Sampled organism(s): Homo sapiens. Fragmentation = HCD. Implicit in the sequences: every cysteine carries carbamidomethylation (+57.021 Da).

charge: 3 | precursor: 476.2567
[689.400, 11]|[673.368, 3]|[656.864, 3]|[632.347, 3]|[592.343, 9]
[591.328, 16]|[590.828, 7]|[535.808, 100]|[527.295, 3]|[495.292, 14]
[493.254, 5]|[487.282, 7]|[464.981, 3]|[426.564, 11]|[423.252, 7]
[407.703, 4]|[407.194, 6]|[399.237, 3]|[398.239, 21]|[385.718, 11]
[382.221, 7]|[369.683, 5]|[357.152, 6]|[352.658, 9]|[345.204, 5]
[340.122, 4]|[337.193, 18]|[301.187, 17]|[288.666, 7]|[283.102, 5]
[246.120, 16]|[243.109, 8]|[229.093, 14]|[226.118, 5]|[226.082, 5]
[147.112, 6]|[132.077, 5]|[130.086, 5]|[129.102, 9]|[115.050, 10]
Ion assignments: 147.112 y(1) +K, 301.187 y(3) +PG, 398.239 y(4) +P, 495.292 y(5) +P, 592.343 y(6) +P, 689.400 y(7) +P, 345.204 y(7)++, 423.252 y(8)++ +R, 487.282 y(9)++ +Q, 535.808 y(10)++ +P, 656.864 y(12)++ +NQ, 115.050 b(2) +GG, 229.093 b(3) +N, 357.152 b(4) +Q, 369.683 b(7)++ +PQR, 129.102 y(1)-H2O, 130.086 y(1)-NH3, 527.295 y(10)-NH3++, 591.328 y(11)-NH3++, 340.122 b(4)-NH3, 226.118 int. QP, 243.109 int. NQ, 382.221 int. PQR
Candidate peptides:
1) GGNQPQRPPPPPGK (0.99)
Mods: none | Elemental formula: C62H99N21O18 | Precursor mass error: +0.4 ppm | Cleavages seen: 11 of 13 | Protein's organism: Homo sapiens | Observed mass: 1425.748 Da | Residues whose order the peaks leave open: P12-G13